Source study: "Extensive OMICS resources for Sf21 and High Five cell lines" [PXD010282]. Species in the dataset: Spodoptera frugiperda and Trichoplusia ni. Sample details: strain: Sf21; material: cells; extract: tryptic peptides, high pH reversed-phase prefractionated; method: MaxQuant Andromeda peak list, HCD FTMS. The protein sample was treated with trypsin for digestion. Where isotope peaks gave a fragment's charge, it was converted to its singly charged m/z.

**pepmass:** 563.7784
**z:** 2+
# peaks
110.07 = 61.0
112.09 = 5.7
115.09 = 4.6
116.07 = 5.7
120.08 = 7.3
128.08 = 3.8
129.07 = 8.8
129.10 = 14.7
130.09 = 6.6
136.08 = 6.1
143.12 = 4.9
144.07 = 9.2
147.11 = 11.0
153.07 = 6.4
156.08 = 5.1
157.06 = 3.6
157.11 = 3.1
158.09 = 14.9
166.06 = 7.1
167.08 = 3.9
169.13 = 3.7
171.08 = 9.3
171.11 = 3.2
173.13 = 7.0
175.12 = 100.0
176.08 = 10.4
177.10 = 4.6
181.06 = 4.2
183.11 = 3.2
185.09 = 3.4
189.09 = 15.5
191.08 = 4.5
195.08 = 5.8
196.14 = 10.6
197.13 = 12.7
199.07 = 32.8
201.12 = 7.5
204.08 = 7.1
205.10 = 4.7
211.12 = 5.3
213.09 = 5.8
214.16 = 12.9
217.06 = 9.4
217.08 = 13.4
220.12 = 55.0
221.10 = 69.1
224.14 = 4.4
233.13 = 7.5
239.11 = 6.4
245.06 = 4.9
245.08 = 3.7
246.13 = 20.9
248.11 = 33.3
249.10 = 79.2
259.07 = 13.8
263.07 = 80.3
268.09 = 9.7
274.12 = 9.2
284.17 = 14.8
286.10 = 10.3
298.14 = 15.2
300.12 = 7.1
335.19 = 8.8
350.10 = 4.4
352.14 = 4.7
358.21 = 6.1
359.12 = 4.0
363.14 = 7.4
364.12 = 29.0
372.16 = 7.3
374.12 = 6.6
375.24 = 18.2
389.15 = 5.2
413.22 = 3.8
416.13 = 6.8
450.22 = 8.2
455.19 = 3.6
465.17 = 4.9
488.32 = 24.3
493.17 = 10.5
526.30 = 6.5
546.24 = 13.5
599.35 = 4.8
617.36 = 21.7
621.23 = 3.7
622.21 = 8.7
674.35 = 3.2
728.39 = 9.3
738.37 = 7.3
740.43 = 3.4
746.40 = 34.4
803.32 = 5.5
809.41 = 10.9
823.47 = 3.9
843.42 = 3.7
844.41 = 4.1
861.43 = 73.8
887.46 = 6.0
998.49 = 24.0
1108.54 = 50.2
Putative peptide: QHDEELSLR [0.99]
Formula: C46H75N15O18
Precursor mass error: +0.7 ppm
Assigned peaks: y(1) = 175.12, y(3) = 375.24, y(4) = 488.32, y(5) = 617.36, y(6) = 746.40, y(7) = 861.43, y(8) = 998.49, y(1)-H2O = 157.11, y(1)-NH3 = 158.09, y(3)-NH3 = 358.21, y(5)-H2O = 599.35, y(6)-H2O = 728.39, y(7)-H2O = 843.42, y(7)-NH3 = 844.41, b(2)-H2O = 248.11, b(2)-NH3 = 249.10, b(3)-H2O = 363.14, b(3)-NH3 = 364.12, b(4)-NH3 = 493.17, b(5)-H2O = 621.23, b(5)-NH3 = 622.21, internal LS-CO = 173.13, internal LS-H2O = 183.11, internal LS = 201.12, internal DE-CO = 217.08, internal DE = 245.08, internal DEE = 374.12, immonium H = 110.07, immonium R-NH3 = 112.09